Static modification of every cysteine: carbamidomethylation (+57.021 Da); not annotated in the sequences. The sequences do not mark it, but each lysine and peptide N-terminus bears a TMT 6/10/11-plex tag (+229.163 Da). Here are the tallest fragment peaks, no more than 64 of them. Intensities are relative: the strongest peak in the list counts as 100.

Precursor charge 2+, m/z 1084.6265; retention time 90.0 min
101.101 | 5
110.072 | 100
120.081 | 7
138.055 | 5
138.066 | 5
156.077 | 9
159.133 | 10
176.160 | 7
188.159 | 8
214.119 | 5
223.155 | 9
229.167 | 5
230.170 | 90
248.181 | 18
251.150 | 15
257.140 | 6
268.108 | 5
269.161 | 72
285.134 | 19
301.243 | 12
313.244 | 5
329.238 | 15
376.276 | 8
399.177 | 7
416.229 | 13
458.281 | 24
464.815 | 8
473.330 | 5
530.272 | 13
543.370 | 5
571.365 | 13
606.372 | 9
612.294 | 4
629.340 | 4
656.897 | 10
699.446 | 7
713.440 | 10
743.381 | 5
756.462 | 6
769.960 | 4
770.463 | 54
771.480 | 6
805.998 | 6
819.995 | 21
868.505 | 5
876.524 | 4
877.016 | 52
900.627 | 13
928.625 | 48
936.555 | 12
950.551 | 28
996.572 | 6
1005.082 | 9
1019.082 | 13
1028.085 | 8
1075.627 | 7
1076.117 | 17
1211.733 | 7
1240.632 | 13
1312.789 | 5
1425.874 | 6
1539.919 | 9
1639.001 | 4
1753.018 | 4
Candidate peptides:
1. VELKPGETLNVNFHL | very high, 99%
Elemental formula: C94[13C]8H164N22[15N]2O27; Calculated monoisotopic mass: 2167.2407 Da; Precursor error: -1.0 ppm; Matched intensity: 81%; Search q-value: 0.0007; From protein: Complement C3 (C3, Q2UVX4); Protein positions: 461-475; Protein's organism: Bos taurus; Neutral mass: 2167.238 Da; Specificity: one end was not made by the enzyme
Fragment ions: 269.161 [y2], 416.229 [y3], 530.272 [y4], 629.340 [y5], 743.381 [y6], 1240.632 [y11], 329.238 [b1], 458.281 [b2], 571.365 [b3], 928.625 [b4], 1211.733 [b7], 606.372 [b7(2+)], 1312.789 [b8], 656.897 [b8(2+)], 1425.874 [b9], 713.440 [b9(2+)], 1539.919 [b10], 770.463 [b10(2+)], 819.995 [b11(2+)], 1753.018 [b12], 877.016 [b12(2+)], 950.551 [b13(2+)], 1019.082 [b14(2+)], 251.150 [y2-H2O], 868.505 [b12-NH3(2+)], 301.243 [a1], 543.370 [a3], 900.627 [a4], 1075.627 [p-H2O(2+)], 1076.117 [p-NH3(2+)], 214.119 [int(NV)], 257.140 [int(FH-CO)], 285.134 [int(FH)], 399.177 [int(NFH)], 612.294 [int(PGETLN)], 110.072 [imm. H], 120.081 [imm. F], 230.170 [whole tag]

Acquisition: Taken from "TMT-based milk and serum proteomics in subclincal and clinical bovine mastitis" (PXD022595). Organism(s): Bos taurus. Recorded for this sample: material: serum. Proteins were digested with trypsin. MS used: Q Exactive.